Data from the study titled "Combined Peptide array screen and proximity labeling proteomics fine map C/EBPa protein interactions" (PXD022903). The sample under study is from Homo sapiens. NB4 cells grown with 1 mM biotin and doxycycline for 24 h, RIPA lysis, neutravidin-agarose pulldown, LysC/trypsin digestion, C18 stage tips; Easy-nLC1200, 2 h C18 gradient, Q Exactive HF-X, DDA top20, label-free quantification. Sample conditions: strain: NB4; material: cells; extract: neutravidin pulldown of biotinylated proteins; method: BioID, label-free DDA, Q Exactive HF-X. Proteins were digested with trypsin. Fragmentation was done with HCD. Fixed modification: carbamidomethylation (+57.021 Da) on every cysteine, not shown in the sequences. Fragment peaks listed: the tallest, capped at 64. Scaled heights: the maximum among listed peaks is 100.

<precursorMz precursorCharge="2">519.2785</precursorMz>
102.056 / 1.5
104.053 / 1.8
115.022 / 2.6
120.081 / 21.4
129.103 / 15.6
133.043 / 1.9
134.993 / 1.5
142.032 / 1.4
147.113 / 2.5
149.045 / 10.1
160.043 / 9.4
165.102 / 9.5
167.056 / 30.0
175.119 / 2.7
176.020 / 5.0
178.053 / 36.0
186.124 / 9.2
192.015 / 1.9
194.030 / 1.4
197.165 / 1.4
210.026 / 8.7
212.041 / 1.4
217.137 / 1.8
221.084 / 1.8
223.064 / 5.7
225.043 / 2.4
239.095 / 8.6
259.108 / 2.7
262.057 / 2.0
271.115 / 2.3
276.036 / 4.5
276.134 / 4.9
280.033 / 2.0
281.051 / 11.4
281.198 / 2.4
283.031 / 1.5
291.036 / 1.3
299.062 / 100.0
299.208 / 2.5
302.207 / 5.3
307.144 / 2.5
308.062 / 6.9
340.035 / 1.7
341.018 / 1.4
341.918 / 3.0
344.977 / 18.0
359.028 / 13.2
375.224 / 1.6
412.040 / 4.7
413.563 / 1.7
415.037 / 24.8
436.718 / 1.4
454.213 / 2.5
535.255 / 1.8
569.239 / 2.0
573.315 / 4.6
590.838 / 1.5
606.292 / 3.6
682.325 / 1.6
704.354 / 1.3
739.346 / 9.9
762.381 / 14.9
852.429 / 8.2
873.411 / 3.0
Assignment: GKIGLDFCK
Chance of being right: 90%
Monoisotopic mass: 1036.5376 Da
Error: +4.7 ppm
Share of listed intensity explained: 17%
Observed mass: 1036.542 Da
Order not shown by the fragments: G1-K2
Fragment matches:
120.081 imm. F
129.103 y_1-H2O
133.043 imm. C(cam)
147.113 y_1
186.124 b_2
281.198 b_3-H2O
299.208 b_3
307.144 y_2
454.213 y_3
569.239 y_4
682.325 y_5
739.346 y_6
852.429 y_7
Further peaks fit a co-eluting peptide: FQGVACLDK, charge 2, m/z 519.26; its peaks: b_2 276.134, y_3 375.224, y_4 535.255, y_5 606.292, y_7 762.381